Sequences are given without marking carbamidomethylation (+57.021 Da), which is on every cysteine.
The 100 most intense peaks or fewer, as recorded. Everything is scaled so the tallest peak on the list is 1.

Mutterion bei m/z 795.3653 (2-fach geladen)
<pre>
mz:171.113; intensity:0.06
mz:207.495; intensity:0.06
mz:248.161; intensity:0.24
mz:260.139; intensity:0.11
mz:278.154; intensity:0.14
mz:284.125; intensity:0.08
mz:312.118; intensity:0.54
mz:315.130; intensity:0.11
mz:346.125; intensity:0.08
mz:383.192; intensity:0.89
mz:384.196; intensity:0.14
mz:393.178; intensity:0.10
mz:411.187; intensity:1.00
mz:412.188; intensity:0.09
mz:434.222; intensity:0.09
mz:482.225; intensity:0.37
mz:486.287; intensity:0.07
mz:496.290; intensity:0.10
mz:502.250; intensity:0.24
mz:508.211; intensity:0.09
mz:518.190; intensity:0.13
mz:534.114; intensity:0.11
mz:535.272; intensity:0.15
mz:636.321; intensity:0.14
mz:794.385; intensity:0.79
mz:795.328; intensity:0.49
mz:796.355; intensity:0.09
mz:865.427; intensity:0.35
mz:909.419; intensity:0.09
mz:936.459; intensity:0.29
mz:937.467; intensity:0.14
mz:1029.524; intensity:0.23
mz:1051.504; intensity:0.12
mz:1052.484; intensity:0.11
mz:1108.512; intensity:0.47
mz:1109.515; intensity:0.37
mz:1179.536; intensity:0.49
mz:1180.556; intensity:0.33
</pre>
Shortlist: {"[-17.0265]-QEAVAGDAAGTTTGETK": 0.99}
Modified residues: cyclisation to pyroglutamate on the N-terminus
Formula: C64H104N18O29
Calculated mass: 1588.7217 Da
Precursor error: -3.5 ppm
Matched intensity: 66%
Bond coverage: 10 of 16
Protein match: DNA-binding response regulator ChvI (chvI, Q5LVJ1)
Stretches of unproven order: Q1-A3, A9-T11, G14-E15, T16-K17
Marked peaks: 411.187 (b4); 383.192 (a4); 312.118 (b3); 1179.536 (y13); 1108.512 (y12); 1109.515 (y12 13C); 482.225 (b5); 865.427 (y9); 936.459 (y10); 248.161 (y2); 535.272 (y5); 384.196 (a4 13C); 636.321 (y6); 937.467 (y10 13C); 1051.504 (y11); 315.130 (internal AGDA); 393.178 (b4-H2O); 434.222 (y4); 412.188 (b4 13C); 284.125 (a3); 171.113 (internal AV)

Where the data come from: The study's record names Alteromonas macleodii and Ruegeria pomeroyi DSS-3. Sample details: strain: DSS-3; material: cells; medium: acetate. The protease used was trypsin. Acquired on Orbitrap Fusion.